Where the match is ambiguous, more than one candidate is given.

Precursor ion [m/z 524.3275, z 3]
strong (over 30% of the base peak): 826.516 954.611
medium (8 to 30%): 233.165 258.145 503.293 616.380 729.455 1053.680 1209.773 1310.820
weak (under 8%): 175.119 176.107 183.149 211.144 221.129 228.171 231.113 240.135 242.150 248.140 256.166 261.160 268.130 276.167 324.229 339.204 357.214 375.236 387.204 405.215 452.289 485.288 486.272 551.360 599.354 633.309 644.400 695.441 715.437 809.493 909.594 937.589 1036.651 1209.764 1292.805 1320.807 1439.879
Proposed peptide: LFTK[Formyl]VKPLLQVTR (90%)
Monoisotopic mass: 1569.9606 Da | Precursor error: +0.0 ppm | Intensity explained: 90% | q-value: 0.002 | Observed mass: 1569.961 Da | Residues the ladder does not order: L1-F2, P7-L8
Assigned peaks: 175.119 y1, 183.149 internal PL-CO, 211.144 internal PL, 228.171 internal VK, 233.165 a2, 240.135 internal TK[Formyl]-H2O, 242.150 internal LQ, 256.166 internal K[Formyl]V, 258.145 internal TK[Formyl], 261.160 b2, 276.167 y2, 324.229 internal PLL, 339.204 internal TK[Formyl]V-H2O, 357.214 internal TK[Formyl]V, 375.236 y3, 387.204 internal FTK[Formyl]-H2O, 405.215 internal FTK[Formyl], 452.289 internal PLLQ, 485.288 y4-H2O, 486.272 y4-NH3, 503.293 y4, 551.360 internal PLLQV, 599.354 b5-H2O, 616.380 y5, 809.493 y7-NH3, 826.516 y7, 937.589 b8-H2O, 954.611 y8, 1036.651 y9-NH3, 1053.680 y9, 1209.764 y10, 1292.805 y11-H2O, 1310.820 y11, 1439.879 y12-H2O

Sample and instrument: Species in the dataset: Homo sapiens and Mus musculus. The sample: material: testis lysate; treatment: anti-WSB2 pull-down. The protease used was trypsin. Note that the instrument was Orbitrap Fusion Lumos. The peak lists were processed by MaxQuant, which moves fragments of known charge to their 1+ m/z.